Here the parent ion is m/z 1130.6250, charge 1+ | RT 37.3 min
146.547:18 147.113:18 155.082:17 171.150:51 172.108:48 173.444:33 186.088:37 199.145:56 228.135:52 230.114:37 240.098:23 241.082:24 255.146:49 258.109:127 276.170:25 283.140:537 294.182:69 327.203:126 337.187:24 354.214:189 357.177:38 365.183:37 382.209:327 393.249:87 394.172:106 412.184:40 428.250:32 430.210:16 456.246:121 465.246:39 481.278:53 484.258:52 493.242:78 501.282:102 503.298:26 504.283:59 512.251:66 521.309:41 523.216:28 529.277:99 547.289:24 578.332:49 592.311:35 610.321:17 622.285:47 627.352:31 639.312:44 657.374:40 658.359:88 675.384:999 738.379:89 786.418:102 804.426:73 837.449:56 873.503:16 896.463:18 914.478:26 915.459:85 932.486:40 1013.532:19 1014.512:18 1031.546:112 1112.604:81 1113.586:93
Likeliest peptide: VVQEPGQVFK [99%]
Modifications: none | Precursor mass error: +4.0 ppm | Protein: Exportin-6 (XPO6, Q96QU8)
Peak identities: {"147.113": "y1", "155.082": "int. PG", "171.150": "a2", "186.088": "int. GQ", "199.145": "b2", "228.135": "int. VQ", "230.114": "int. QE-CO", "240.098": "int. QE-H2O", "258.109": "int. QE", "276.170": "y2-H2O", "283.140": "int. PGQ", "294.182": "y2", "327.203": "b3", "357.177": "int. VQE", "382.209": "int. PGQV", "393.249": "y3", "412.184": "int. QEPG", "428.250": "a4", "456.246": "b4", "503.298": "y4-H2O", "521.309": "y4", "529.277": "int. PGQVF", "578.332": "y5", "592.311": "b6-H2O", "610.321": "b6", "658.359": "y6-NH3", "675.384": "y6", "738.379": "b7", "786.418": "y7-H2O", "804.426": "y7", "837.449": "b8", "914.478": "y8-H2O", "915.459": "y8-NH3", "932.486": "y8", "1031.546": "y9", "1112.604": "p-H2O", "1113.586": "p-NH3"}

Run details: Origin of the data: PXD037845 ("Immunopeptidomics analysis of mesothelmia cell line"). Taxon: Homo sapiens. The samples were not digested with a protease. The instrument used was Orbitrap Fusion.